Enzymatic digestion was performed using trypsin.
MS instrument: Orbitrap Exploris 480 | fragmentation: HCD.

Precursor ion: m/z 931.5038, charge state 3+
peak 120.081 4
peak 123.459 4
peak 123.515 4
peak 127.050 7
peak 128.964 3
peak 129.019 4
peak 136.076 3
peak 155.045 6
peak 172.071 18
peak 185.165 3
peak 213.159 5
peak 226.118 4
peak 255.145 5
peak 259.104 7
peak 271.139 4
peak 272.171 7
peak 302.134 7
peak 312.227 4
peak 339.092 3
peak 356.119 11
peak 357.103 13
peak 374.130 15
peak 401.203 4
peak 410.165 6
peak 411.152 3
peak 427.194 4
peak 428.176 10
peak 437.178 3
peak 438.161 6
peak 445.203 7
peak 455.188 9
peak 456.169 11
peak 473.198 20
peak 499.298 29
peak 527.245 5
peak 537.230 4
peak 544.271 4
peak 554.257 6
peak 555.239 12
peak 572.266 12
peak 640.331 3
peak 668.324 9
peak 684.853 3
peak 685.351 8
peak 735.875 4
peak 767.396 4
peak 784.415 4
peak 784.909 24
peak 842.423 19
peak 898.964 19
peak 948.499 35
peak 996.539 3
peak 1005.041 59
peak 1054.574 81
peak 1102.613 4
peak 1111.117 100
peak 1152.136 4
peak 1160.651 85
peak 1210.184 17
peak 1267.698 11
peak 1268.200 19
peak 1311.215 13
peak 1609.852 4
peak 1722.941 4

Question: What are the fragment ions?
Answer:
272.171 y2 +PR
499.298 y4 +QV
684.853 y11 2+
784.909 y13 2+ +VT
842.423 y14 2+ +D
898.964 y15 2+ +L
948.499 y16 2+ +V
1005.041 y17 2+ +I
1054.574 y18 2+ +V
1111.117 y19 2+ +I
1160.651 y20 2+ +V
1210.184 y21 2+ +V
1267.698 y22 2+ +D
1311.215 y23 2+ +S
172.071 b2 +GN
259.104 b3 +S
374.130 b4 +D
473.198 b5 +V
572.266 b6 +V
685.351 b7 +I
784.415 b8 +V
255.145 y2-NH3
1102.613 y19-NH3 2+
1152.136 y20-NH3 2+
155.045 b2-NH3
356.119 b4-H2O
357.103 b4-NH3
455.188 b5-H2O
456.169 b5-NH3
554.257 b6-H2O
555.239 b6-NH3
668.324 b7-NH3
767.396 b8-NH3
445.203 a5
544.271 a6
185.165 internal-VI-CO
213.159 internal-VI
302.134 internal-SDV
312.227 internal-VVI
401.203 internal-SDVV
1268.200 y22 2+ isotope

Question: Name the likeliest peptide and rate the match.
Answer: GNSDVVIVIVLDVTNRENQLDQVPR
Est. probability: 99%
Competing matches: none found

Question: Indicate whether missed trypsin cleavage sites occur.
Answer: No cut occurred after R16, so the count is 1.